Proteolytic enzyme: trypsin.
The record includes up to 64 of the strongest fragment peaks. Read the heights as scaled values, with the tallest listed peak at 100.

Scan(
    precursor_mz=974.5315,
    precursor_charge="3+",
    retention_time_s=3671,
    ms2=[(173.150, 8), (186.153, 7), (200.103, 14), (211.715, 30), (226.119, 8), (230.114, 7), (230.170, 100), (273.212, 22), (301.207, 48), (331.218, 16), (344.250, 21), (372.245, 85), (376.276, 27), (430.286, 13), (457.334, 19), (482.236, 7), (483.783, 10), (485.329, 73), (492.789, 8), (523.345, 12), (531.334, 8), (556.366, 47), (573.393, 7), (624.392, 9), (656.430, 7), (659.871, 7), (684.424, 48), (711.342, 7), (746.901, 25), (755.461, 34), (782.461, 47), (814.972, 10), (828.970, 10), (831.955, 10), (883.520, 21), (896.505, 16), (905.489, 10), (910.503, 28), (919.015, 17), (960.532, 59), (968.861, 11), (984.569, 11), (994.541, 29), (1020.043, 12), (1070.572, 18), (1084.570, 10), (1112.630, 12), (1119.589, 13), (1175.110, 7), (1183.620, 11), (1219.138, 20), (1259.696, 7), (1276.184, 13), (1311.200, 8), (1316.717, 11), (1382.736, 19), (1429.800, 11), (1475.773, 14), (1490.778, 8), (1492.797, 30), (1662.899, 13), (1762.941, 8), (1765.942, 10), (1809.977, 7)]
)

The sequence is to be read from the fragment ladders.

The precursor at m/z 974.5315 with charge 3+ has a neutral mass of 2920.573 Da.

Here is the y series, read from the C-terminus and starting from water plus a proton (19.018):
y1 376.276: +357.258 = K(+229.16)
y2 523.345: +147.069 = F
y3 624.392: +101.047 = T
y5 782.461: +158.069 = a gap that could be A + S, or G + T
y7 994.541: +212.080 = a gap that could be D + P
y 1492.797: +498.256 = a gap that this step does not resolve
y 1662.899: +170.102 = a gap that could be A + V, or G + L/I
y 1809.977: +147.078 = F
From the last y ion to the whole peptide (MH+): 1111.60 = a gap that this step does not resolve

b ladder (N-terminus first), start = proton (1.007):
b1 301.207: +300.200 = A with the terminal +229.16
b2 372.245: +71.038 = A
b3 485.329: +113.084 = L/I
b4 556.366: +71.037 = A
b5 684.424: +128.058 = Q
b6 755.461: +71.037 = A
b7 883.520: +128.059 = Q
b8 984.569: +101.049 = T
b9 1112.630: +128.061 = Q
b10 1259.696: +147.066 = F
b11 1316.717: +57.021 = G
b12 1429.800: +113.083 = L/I

These steps get as far as (tmt)-AALAQAQTQFGL(498.256 Da)(212.080 Da)(158.069 Da)TFK(tmt), leaving the gaps open. Mass does not tell L from I, so L stands for either.

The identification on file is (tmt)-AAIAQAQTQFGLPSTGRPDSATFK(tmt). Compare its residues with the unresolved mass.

Gap 498.256 -> PSTGR (498.255)
Gap 212.080 -> PD (212.080)
Gap 158.069 -> SA (158.069)
The whole peptide comes to 2920.581 Da, against 2920.573 measured.

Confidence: 0.99
Explained peaks:
200.103  AQ internal
230.114  QT internal
230.170  intact tag
273.212  a_1+
301.207  b_1+
344.250  a_2+
372.245  b_2+
376.276  y_1+
457.334  a_3+
485.329  b_3+
523.345  y_2+
556.366  b_4+
624.392  y_3+
656.430  a_5+
684.424  b_5+
746.901  y_12++
755.461  b_6+
782.461  y_5+
831.955  y_14++
883.520  b_7+
905.489  y_15++
968.861  prec-NH3+++
984.569  b_8+
994.541  y_7+
1020.043  y_17++
1070.572  b_19++
1112.630  b_9+
1119.589  y_19++
1175.110  y_20-NH3++
1183.620  y_20++
1219.138  y_21++
1259.696  b_10+
1311.200  y_23++
1316.717  b_11+
1429.800  b_12+
1475.773  y_12-NH3+
1492.797  y_12+
1662.899  y_14+
1809.977  y_15+